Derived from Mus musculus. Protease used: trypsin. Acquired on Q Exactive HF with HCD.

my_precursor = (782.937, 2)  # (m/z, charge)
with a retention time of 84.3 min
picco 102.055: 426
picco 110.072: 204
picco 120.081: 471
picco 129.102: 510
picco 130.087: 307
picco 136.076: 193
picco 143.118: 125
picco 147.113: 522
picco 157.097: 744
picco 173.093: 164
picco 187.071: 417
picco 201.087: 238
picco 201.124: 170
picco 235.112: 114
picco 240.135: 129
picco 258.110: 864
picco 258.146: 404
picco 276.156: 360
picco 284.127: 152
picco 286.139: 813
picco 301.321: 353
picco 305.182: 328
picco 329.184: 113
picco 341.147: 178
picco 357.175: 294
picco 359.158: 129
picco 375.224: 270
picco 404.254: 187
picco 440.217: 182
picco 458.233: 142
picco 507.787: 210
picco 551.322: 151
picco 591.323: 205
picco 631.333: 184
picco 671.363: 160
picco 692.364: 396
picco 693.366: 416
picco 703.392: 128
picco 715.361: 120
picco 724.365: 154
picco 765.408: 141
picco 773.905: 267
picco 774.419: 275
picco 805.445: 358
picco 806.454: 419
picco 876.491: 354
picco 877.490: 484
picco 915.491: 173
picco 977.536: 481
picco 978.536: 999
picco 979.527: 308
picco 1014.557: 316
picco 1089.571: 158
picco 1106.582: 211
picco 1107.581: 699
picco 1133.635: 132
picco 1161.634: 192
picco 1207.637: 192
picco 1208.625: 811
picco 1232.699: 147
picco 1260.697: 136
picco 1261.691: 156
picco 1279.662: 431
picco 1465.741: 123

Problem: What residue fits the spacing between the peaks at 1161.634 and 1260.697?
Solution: The spacing of 99.063 matches valine (V), whose residue mass is 99.068.

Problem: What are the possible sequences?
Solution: VQRGMVPFVFVGTK, 99%

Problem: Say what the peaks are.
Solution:
120.081 imm(F)
129.102 y1-H2O
130.087 y1-NH3
147.113 y1
240.135 int VGT-H2O
258.146 int VGT
305.182 y3
404.254 y4
507.787 b9++
551.322 y5
591.323 y11++
671.363 b6
774.419 p-NH3++
876.491 y8-H2O
877.490 y8-NH3
915.491 b8
1014.557 b9
1107.581 y10-NH3
1133.635 a10
1161.634 b10
1232.699 a11
1260.697 b11
1261.691 b11 isotope
Probable second peptide in the scan: VGEATETALTCLVEK/2 at m/z 782.40, with b2 157.097, y2 276.156, b3 286.139, y3 375.224, y6 692.364, y9 977.536, y10 1106.582, y11 1207.637